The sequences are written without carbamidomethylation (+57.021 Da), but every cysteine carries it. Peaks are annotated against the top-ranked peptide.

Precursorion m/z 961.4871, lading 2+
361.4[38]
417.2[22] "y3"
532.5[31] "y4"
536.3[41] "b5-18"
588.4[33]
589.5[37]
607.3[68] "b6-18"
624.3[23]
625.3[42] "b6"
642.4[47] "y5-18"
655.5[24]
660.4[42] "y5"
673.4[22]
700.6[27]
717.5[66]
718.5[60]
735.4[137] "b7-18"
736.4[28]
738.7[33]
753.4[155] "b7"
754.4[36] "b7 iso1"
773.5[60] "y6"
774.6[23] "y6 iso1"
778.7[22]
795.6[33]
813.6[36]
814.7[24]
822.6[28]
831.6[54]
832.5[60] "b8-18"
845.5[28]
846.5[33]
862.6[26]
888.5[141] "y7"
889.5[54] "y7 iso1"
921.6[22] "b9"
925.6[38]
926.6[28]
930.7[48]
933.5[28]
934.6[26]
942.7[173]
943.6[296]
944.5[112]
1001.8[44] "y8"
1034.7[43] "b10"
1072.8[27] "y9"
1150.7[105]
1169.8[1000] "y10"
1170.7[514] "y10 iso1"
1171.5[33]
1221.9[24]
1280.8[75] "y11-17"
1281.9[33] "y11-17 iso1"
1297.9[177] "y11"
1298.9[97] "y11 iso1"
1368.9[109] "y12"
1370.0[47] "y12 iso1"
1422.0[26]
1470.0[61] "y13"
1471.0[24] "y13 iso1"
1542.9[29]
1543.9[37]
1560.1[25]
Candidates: {"FGFTTAQPALDLQDELR": 0.99}
PTMs: none; Theoretical neutral mass: 1920.9581 Da; Protein's organism: Myxococcus xanthus; Precursor neutral mass: 1920.960 Da; Residues whose order the peaks leave open: F1-T4, E15-R17

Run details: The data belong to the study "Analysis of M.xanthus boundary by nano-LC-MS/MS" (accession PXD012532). The sample was obtained from Myxococcus xanthus DK 1622. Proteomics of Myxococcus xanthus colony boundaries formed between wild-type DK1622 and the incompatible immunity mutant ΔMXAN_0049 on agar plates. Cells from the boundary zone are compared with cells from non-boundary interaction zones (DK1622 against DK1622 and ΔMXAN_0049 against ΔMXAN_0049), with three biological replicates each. Protease: trypsin. The instrument was LTQ Orbitrap Velos, and the fragmentation method was CID. The fragment scans are low resolution (about ±0.5 m/z).